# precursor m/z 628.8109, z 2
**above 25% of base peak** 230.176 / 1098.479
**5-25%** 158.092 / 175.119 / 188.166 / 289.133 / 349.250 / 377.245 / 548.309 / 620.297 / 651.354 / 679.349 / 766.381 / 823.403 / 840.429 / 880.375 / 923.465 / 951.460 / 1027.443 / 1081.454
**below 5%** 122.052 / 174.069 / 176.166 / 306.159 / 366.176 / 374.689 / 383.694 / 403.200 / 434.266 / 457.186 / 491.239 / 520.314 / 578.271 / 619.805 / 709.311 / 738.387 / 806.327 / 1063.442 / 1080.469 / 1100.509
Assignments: y1-17 = 158.09, y1 = 175.12, y2-17 = 289.13, y2 = 306.16, a1 = 349.25, b1 = 377.25, b2 = 434.27, y4 = 491.24, a3 = 520.31, b3 = 548.31, y5 = 578.27, p-18^2 = 619.81, p-17^2 = 620.30, a4 = 651.35, b4 = 679.35, y6 = 709.31, a5 = 738.39, b5 = 766.38, y7-17 = 806.33, b6 = 823.40, y8 = 880.38, a7 = 923.47, b7 = 951.46
Putative peptide: [+229.1629]-FGNMSGQMR
Posterior probability: 99%
Competing matches: n/a
Modified residues: a TMT 6/10/11-plex tag on the N-terminus
Theoretical neutral mass: 1255.6005 Da
Precursor mass error: +5.4 ppm
Cleavages seen: 8 of 8
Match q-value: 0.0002
Precursor neutral mass: 1255.607 Da
Order not fixed by the main ion series: none

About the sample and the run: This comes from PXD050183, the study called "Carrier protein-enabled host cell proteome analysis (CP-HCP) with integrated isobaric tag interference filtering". Organism(s): Escherichia coli. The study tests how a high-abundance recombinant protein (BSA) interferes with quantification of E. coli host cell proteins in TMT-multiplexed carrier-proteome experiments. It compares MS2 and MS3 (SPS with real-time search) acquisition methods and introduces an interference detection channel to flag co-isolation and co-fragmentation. Proteins were digested with trypsin. Recorded with HCD fragmentation (instrument: Orbitrap Fusion).